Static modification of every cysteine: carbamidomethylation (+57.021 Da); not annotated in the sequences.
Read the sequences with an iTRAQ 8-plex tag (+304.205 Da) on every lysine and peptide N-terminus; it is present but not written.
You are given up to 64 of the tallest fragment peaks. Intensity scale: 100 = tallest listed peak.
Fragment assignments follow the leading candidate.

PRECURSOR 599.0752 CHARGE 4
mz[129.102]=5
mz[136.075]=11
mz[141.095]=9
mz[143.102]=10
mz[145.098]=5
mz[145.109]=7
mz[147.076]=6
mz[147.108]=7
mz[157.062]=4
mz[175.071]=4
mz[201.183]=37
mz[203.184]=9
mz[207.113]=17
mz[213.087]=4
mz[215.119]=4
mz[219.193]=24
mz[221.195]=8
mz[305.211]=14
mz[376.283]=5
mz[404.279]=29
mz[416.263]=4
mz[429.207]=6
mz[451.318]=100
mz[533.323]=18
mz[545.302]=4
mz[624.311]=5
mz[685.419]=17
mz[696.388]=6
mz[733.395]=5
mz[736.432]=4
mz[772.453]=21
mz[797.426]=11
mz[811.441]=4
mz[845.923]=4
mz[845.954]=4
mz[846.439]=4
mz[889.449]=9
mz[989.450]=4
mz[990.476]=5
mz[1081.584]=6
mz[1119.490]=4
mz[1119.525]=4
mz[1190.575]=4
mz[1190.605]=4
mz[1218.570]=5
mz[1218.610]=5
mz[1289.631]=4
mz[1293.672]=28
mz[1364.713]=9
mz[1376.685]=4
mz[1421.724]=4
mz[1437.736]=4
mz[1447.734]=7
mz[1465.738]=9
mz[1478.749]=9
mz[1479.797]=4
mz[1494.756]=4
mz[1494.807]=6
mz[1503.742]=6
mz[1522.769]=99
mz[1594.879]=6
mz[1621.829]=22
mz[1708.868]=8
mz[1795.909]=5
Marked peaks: 451.318 -> y1, 685.419 -> y3, 772.453 -> y4, 404.279 -> b1, 533.323 -> b2, 696.388 -> b3, 1081.584 -> b6, 1293.672 -> b8, 1364.713 -> b9, 1465.738 -> b10, 733.395 -> b10++, 1522.769 -> b11, 1621.829 -> b12, 811.441 -> b12++, 1708.868 -> b13, 1795.909 -> b14, 1447.734 -> b10-H2O, 845.954 -> b13-H2O++, 846.439 -> b13-NH3++, 889.449 -> b14-H2O++, 376.283 -> a1, 147.076 -> SS-CO internal, 157.062 -> SS-H2O internal, 175.071 -> SS internal, 213.087 -> PD internal, 136.075 -> imm. Y, 305.211 -> intact tag
Top candidate: VEYQTRPDATGVSSFK [99%]
Modified residues: only the fixed ones | Chemical formula: C92[13C]14H169N27[15N]2O33 | Precursor mass error: -5.5 ppm | Share of listed intensity explained: 63% | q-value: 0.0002 | Neutral mass: 2392.272 Da

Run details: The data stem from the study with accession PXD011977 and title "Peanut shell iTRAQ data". The sample was obtained from Arachis hypogaea. Conditions of this sample: run type: fraction series; material: shell; extract: high-pH reversed-phase peptide fraction; itraq channels: mixed treatment conditions. The peptides come from proteins digested with trypsin. These spectra were measured on TripleTOF 5600.